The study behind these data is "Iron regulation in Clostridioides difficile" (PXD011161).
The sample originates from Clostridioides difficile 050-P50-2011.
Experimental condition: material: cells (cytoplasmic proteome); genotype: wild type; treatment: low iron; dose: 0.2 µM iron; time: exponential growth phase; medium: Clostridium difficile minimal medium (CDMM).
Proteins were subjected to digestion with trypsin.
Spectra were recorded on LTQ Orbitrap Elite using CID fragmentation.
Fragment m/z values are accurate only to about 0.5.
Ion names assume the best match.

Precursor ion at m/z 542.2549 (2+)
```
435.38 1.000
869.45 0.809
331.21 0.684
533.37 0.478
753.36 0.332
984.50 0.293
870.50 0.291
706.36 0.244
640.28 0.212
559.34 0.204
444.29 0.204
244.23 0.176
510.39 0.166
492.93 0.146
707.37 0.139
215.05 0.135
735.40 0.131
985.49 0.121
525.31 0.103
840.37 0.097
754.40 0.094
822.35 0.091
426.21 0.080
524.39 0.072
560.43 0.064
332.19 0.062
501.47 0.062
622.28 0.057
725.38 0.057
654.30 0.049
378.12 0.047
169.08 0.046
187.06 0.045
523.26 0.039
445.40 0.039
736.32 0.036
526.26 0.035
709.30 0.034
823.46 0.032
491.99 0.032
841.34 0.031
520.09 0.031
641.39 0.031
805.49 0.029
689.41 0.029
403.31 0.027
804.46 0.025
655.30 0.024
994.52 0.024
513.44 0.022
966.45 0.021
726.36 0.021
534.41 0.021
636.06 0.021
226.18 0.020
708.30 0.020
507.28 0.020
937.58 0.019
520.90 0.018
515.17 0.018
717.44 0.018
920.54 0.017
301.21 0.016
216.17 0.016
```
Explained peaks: 244.23 is y2 +PK | 331.21 is y3 +S | 444.29 is y4 +I | 559.34 is y5 +D | 706.36 is y6 +M(ox) | 869.45 is y7 +Y | 435.38 is y7^2+ | 984.50 is y8 +D | 492.93 is y8^2+ | 215.05 is b2 +VD | 378.12 is b3 +Y | 525.31 is b4 +M(ox) | 640.28 is b5 +D | 753.36 is b6 +I | 840.37 is b7 +S | 226.18 is y2-H2O | 689.41 is y6-NH3 | 966.45 is y8-H2O | 507.28 is b4-H2O | 622.28 is b5-H2O | 735.40 is b6-H2O | 822.35 is b7-H2O | 187.06 is a2 | 725.38 is a6 | 426.21 is y7-H2O^2+ or y4-H2O | 533.37 is p-H2O^2+ | 445.40 is y4 M+1 | 526.26 is b4 M+1 | 560.43 is y5 M+1 | 641.39 is b5 M+1 | 707.37 is y6 M+1 | 736.32 is b6-H2O M+1 | 754.40 is b6 M+1 | 823.46 is b7-H2O M+1 | 841.34 is b7 M+1 | 870.50 is y7 M+1 | 985.49 is y8 M+1
Peptide: VDYM(ox)DISPK (99%)
Calculated monoisotopic mass: 1082.4954 Da
Error: -0.2 ppm
Cleavages seen: 7 of 8
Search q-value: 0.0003
Protein match: DNA-directed RNA polymerase subunit beta (rpoB, Q18CF1)
Species: Clostridioides difficile
Observed mass: 1082.495 Da
Residues whose order the peaks leave open: P8-K9